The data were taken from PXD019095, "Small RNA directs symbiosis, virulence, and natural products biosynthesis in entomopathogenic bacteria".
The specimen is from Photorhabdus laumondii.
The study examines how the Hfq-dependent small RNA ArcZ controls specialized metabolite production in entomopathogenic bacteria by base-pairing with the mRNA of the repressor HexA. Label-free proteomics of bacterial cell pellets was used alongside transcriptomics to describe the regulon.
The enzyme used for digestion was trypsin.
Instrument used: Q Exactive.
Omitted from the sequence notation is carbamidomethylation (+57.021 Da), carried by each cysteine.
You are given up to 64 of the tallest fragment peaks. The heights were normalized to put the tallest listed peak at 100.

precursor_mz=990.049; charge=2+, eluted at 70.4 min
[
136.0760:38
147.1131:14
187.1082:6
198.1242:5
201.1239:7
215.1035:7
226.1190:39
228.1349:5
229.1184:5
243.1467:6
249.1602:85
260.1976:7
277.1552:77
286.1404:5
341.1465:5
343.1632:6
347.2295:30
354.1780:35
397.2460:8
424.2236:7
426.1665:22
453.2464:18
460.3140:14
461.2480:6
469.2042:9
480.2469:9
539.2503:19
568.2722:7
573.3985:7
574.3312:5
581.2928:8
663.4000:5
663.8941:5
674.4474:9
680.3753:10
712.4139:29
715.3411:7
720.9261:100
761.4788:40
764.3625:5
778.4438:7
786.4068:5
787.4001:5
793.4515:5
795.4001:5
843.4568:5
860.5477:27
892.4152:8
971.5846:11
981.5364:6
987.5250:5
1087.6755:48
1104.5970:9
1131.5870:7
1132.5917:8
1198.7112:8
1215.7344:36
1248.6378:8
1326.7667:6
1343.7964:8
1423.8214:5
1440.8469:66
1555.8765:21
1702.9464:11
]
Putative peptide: IYFDPQQVQVSTLLSIK 99%
Modifications: none
Formula: C92H147N21O27
Bond coverage: 14 of 16
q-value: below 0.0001
From protein: Biotin synthase (bioB, Q7N6Q7)
Taxon: Photorhabdus laumondii
Assigned peaks:
| m/z | ion |
|---|---|
| 147.1131 | y1 |
| 260.1976 | y2 |
| 347.2295 | y3 |
| 460.3140 | y4 |
| 573.3985 | y5 |
| 674.4474 | y6 |
| 761.4788 | y7 |
| 860.5477 | y8 |
| 1087.6755 | y10 |
| 1215.7344 | y11 |
| 1343.7964 | y12 |
| 1440.8469 | y13 |
| 720.9261 | y13^2+ |
| 1555.8765 | y14 |
| 778.4438 | y14^2+ |
| 1702.9464 | y15 |
| 277.1552 | b2 |
| 424.2236 | b3 |
| 539.2503 | b4 |
| 764.3625 | b6 |
| 892.4152 | b7 |
| 971.5846 | y9-NH3 |
| 1198.7112 | y11-NH3 |
| 1326.7667 | y12-NH3 |
| 663.4000 | y12-H2O^2+ |
| 1423.8214 | y13-NH3 |
| 712.4139 | y13-NH3^2+ |
| 843.4568 | y15-NH3^2+ |
| 249.1602 | a2 |
| 981.5364 | precursor-NH3^2+ |
| 187.1082 | internal VS |
| 198.1242 | internal PQ-CO |
| 201.1239 | internal LS |
| 226.1190 | internal PQ |
| 228.1349 | internal QV |
| 341.1465 | internal DPQ |
| 354.1780 | internal PQQ |
| 426.1665 | internal YFD |
| 453.2464 | internal PQQV |
| 469.2042 | internal DPQQ |
| 680.3753 | internal PQQVQV |
| 136.0760 | immonium Y |
| 663.8941 | y12-H2O^2+ isotope |